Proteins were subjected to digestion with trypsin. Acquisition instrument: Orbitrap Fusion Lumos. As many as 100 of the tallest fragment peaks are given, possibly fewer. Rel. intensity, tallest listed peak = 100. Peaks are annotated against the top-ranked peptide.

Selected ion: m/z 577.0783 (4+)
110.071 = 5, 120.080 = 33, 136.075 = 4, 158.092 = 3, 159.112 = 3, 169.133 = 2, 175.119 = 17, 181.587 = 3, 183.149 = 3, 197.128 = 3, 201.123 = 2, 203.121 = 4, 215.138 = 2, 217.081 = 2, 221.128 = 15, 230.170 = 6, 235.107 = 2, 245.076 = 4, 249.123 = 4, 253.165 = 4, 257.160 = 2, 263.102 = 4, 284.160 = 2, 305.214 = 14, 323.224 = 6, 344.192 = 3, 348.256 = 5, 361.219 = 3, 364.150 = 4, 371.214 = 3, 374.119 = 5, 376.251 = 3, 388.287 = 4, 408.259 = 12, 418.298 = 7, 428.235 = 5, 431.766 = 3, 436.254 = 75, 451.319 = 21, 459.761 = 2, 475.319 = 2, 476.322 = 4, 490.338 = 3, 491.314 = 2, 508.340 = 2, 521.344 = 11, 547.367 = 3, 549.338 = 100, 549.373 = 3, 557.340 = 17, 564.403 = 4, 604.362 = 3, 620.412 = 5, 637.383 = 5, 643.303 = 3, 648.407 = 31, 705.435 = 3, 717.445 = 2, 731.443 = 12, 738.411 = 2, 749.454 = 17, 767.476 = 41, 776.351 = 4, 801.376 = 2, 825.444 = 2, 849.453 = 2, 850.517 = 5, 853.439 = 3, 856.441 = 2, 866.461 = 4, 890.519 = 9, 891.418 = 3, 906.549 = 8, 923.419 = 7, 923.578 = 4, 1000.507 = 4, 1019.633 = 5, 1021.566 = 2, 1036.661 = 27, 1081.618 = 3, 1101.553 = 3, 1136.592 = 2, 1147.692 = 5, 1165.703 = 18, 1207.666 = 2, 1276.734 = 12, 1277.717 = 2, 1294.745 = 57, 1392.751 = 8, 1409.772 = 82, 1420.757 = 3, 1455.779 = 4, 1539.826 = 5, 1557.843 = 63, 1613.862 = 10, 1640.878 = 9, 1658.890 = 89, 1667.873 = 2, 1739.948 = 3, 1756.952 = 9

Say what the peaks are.
immonium F 120.080
y1-NH3 158.092
int(PV-CO) 169.133
y1 175.119
int(PV) 197.128
int(VT) 201.123
int(DE-CO) 217.081
int(TF-CO) 221.128
int(FD-CO) 235.107
int(DE) 245.076
int(TF) 249.123
y2-NH3 257.160
int(FD) 263.102
int(PVS) 284.160
cleaved tag 305.214
y3-NH3 344.192
y3 361.219
int(TFD) 364.150
int(DEE) 374.119
a1 408.259
b1 436.254
a2 521.344
b2 549.338
y5 557.340
a3 620.412
b3 648.407
b4-H2O 731.443
b4 749.454
y7 767.476
b12-NH3++ 866.461
y8-NH3 906.549
y8 923.578
y9-NH3 1019.633
y9 1036.661
y10-H2O 1147.692
y10 1165.703
y11-H2O 1276.734
y11-NH3 1277.717
y11 1294.745
y12-NH3 1392.751
y12 1409.772
y13-NH3 1539.826
y15 1756.952

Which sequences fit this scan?
[TMTpro]-MLVTFDEELRPLPVSVR
Est. probability: 0.99

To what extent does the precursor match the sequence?
The calculated m/z equals 577.0782; accordingly, the error equals +0.2 ppm.

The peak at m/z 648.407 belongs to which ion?
What appears at m/z 648.407 is b3, namely the first 3 residues (MLV), charge 1+.